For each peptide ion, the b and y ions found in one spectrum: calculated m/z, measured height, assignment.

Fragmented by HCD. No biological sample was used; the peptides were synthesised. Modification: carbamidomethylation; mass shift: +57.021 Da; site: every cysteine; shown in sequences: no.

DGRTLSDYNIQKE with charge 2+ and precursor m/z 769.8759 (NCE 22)
148.06 (15) = y1+
276.16 (453) = y2+
329.16 (27) = b3+
404.21 (202) = y3+
430.20 (12) = b4+
454.71 (11) = b8++
511.73 (119) = b9++
517.30 (44) = y4+
543.29 (57) = b5+
568.27 (106) = b10++
630.32 (49) = b6+
631.34 (50) = y5+
632.30 (84) = b11++
683.85 (12) = y11++
696.35 (197) = b12++
712.36 (999) = y12++
745.35 (343) = b7+
794.40 (270) = y6+
908.41 (68) = b8+
909.43 (30) = y7+
996.46 (32) = y8+
1022.45 (184) = b9+
1135.54 (337) = b10+
1210.59 (14) = y10+
1263.60 (429) = b11+

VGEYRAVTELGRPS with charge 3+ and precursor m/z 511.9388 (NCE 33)
106.05 (3) = y1+
157.10 (48) = b2+
203.10 (67) = y2+
265.16 (10) = y5++
286.14 (10) = b3+
338.67 (10) = b6++
359.20 (8) = y3+
380.20 (3) = y7++
388.21 (4) = b7++
416.23 (165) = y4+
438.73 (3) = b8++
529.31 (155) = y5+
543.31 (18) = y10++
588.31 (11) = b11++
605.30 (12) = b5+
624.84 (216) = y11++
658.35 (84) = y6+
666.36 (7) = b12++
676.34 (60) = b6+
689.36 (189) = y12++
717.87 (999) = y13++
759.40 (109) = y7+
775.41 (46) = b7+
858.47 (21) = y8+
876.46 (14) = b8+
929.51 (16) = y9+
1005.50 (41) = b9+

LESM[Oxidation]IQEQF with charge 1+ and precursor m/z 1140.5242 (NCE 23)
294.14 (37) = y2+
423.19 (28) = y3+
477.20 (175) = b4+
551.25 (350) = y4+
590.29 (339) = b5+
664.33 (175) = y5+
718.34 (627) = b6+
811.37 (86) = y6+
847.39 (812) = b7+
898.40 (289) = y7+
975.45 (999) = b8+
1027.44 (16) = y8+

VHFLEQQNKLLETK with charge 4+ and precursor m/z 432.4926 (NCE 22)
147.11 (172) = y1+
237.13 (414) = b2+
245.65 (77) = y4++
248.16 (578) = y2+
302.19 (28) = y5++
313.67 (259) = b5++
325.19 (44) = y8+++
366.24 (55) = y6++
367.88 (147) = y9+++
375.53 (15) = b9+++
377.20 (429) = y3+
377.70 (140) = b6++
384.20 (999) = b3+
423.26 (666) = y7++
441.73 (32) = b7++
448.59 (17) = y11+++
487.29 (673) = y8++
490.29 (558) = y4+
497.29 (983) = b4+
497.61 (27) = y12+++
543.30 (741) = y13+++
551.32 (542) = y9++
562.80 (252) = b9++
603.37 (183) = y5+
615.84 (158) = y10++
619.34 (529) = b10++
626.33 (594) = b5+
675.88 (25) = b11++
731.47 (30) = y6+
754.39 (112) = b6+
845.51 (38) = y7+
882.45 (24) = b7+
996.49 (62) = b8+